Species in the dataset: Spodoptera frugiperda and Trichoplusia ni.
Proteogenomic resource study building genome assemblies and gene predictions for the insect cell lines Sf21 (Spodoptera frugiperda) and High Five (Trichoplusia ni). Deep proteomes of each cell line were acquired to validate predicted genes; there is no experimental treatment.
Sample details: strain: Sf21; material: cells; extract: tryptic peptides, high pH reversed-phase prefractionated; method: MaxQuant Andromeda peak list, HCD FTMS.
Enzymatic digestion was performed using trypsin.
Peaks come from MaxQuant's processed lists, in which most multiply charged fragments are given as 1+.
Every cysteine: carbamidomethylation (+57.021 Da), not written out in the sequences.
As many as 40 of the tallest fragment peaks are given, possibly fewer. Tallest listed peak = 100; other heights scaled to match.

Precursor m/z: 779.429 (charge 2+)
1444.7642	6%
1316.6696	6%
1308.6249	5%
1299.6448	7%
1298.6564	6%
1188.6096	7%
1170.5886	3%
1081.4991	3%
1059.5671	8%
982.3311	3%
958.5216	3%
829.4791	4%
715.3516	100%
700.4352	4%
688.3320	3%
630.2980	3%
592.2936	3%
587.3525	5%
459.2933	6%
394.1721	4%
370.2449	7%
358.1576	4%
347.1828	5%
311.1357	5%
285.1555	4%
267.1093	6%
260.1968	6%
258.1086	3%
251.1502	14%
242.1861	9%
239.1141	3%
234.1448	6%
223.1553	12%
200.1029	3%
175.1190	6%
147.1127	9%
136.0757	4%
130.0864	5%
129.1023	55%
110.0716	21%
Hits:
  IKQETEEIQAQIK	very strong
Molecular formula: C67H116N18O24
Bonds covered: 11 of 12
Residues the ladder does not order: A10-Q11
Peaks accounted for: 129.1023 is y1-H2O | 130.0864 is y1-NH3 | 147.1127 is y1 | 242.1861 is b2 | 260.1968 is y2 | 370.2449 is b3 | 459.2933 is y4 | 587.3525 is y5 | 700.4352 is y6 | 829.4791 is y7 | 958.5216 is y8 | 1059.5671 is y9 | 1188.6096 is y10 | 1298.6564 is b11 | 1299.6448 is y11-NH3 | 1316.6696 is y11 | 1444.7642 is y12